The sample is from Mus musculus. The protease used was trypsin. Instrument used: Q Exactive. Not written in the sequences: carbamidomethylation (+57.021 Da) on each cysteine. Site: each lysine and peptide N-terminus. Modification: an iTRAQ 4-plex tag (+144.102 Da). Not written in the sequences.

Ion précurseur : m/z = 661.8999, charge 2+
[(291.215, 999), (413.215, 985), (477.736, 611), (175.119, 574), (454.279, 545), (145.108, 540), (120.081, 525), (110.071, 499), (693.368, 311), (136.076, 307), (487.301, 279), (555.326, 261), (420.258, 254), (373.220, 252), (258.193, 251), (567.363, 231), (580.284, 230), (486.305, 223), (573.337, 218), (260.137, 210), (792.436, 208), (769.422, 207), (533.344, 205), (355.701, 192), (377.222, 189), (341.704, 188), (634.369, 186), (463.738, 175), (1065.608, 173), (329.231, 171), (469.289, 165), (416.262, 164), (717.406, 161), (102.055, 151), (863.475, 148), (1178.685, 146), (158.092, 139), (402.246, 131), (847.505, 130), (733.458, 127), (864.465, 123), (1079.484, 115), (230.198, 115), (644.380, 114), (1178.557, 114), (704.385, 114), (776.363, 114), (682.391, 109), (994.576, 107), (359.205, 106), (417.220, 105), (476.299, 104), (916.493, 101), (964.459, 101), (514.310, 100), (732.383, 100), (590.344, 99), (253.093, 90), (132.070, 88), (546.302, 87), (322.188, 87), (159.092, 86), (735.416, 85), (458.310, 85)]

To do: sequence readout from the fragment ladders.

The neutral mass is 1321.785 Da for the 2+ precursor at m/z 661.8999.

Here is the y series, read from the C-terminus and starting from water plus a proton (19.018):
y1 291.215: +272.197 = K(+144.10)
y2 420.258: +129.043 = E
y3 533.344: +113.086 = L/I
y5 733.458: +200.114 = maybe L/I + S, or T + V; order not shown
y6 847.505: +114.047 = N
y7 994.576: +147.071 = F
y8 1065.608: +71.032 = A
Spacing between the final y ion and MH+: 257.18 = L/I with the terminal +144.10

From a start of one proton (1.007), the b ions read from the N-terminal end:
b1 258.193: +257.186 = L/I with the terminal +144.10
b2 329.231: +71.038 = A
b3 476.299: +147.068 = F
b4 590.344: +114.045 = N

What the steps support is LAFN[200.114 Da]LEK; they leave the rest open. L stands for leucine or isoleucine, which have the same mass.

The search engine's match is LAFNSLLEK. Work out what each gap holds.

The gap of 200.114 is SL, calculated 200.116.
Peptide mass: 1321.785 Da (calculated).

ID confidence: 99%
Marked peaks: 291.22 = y1, 145.11 = cleaved tag, 120.08 = imm(F), 420.26 = y2, 258.19 = b1, 533.34 = y3, 1065.61 = y8, 329.23 = b2, 102.06 = imm(E), 402.25 = y2-H2O, 847.51 = y6, 733.46 = y5, 230.20 = a1, 994.58 = y7, 476.30 = b3, 590.34 = b4